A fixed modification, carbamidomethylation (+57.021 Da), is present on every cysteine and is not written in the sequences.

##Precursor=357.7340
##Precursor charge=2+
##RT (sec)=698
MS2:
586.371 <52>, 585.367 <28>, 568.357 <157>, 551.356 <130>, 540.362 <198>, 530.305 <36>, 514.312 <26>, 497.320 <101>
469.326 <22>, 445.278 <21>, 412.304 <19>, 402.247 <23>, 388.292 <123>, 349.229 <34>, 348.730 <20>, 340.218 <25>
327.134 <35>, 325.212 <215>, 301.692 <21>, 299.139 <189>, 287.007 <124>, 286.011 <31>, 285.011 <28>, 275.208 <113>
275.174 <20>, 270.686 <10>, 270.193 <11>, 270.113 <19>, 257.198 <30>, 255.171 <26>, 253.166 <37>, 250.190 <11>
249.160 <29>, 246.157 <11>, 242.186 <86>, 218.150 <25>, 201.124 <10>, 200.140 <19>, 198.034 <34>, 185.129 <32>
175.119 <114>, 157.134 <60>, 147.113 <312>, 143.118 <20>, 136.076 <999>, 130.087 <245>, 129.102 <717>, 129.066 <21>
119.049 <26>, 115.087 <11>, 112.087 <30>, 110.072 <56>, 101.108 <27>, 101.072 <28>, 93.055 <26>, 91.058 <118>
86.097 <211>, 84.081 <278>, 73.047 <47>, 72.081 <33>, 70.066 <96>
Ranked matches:
1) LRGLGAK: good
Mods: none; Elemental formula: C31H59N11O8; Monoisotopic mass: 713.4548 Da; Intensity explained: 44%; Cleavages seen: 4 of 6; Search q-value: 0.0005; Source protein: Integration host factor-like protein (Partial) putative coiled-coil domain (FRAAL5232, Q0RF83); Location: 94-100; Organism: Frankia alni; Neutral mass: 713.453 Da; Residues whose order the peaks leave open: L1-R2, G3-L4
Fragment assignments: y1 (147.113) | y2 (218.150) | y3 (275.174) | y5 (445.278) | b2 (270.193) | b5 (497.320) | b5 2+ (249.160) | b6 (568.357) | y1-H2O (129.102) | y1-NH3 (130.087) | y2-H2O (200.140) | y2-NH3 (201.124) | b2-NH3 (253.166) | a5 (469.326) | a6 (540.362) | prec-H2O 2+ (348.730) | imm(K-NH3) (84.081) | imm(L/I) (86.097) | imm(K) (101.108) | imm(R-NH3) (112.087)

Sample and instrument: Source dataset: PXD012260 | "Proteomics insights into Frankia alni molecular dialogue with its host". The sample analysed here came from Frankia alni ACN14a. Sample details: strain: ACN14a. Protease used: trypsin. Analysis was carried out on Q Exactive.